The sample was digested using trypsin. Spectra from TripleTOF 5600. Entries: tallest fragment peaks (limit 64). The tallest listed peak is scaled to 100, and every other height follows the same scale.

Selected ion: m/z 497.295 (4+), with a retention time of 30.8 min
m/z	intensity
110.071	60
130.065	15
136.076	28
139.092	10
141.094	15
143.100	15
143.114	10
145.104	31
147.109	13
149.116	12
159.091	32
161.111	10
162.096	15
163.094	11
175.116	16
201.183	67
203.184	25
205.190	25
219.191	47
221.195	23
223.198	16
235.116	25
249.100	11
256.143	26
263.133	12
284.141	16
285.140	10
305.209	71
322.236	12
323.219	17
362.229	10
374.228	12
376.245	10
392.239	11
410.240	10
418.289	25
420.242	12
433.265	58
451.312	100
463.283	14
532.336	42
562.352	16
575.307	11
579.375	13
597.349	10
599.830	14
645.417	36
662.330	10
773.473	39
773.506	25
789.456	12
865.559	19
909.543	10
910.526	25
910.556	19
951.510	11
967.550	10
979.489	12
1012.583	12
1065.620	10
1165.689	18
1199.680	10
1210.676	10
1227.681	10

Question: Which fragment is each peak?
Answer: immonium H (110.07), immonium W (159.09), whole tag (305.21), b1 (433.27), y1 (451.31), b2 (532.34), y2-NH3 (562.35), y2 (579.38), b7++ (597.35), b3 (645.42), b4 (773.47), b5 (910.56)

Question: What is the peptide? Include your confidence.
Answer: [+304.2054]-QVLQHPWITQK[+304.2054] [99%]

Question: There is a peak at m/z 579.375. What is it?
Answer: m/z 579.375 = y2; the last 2 residues (QK), charge 1+.

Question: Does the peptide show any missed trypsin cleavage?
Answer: No missed sites.

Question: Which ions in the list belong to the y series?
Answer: y1 and y2.

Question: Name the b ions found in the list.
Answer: b1, b2, b3, b4, b5 and b7.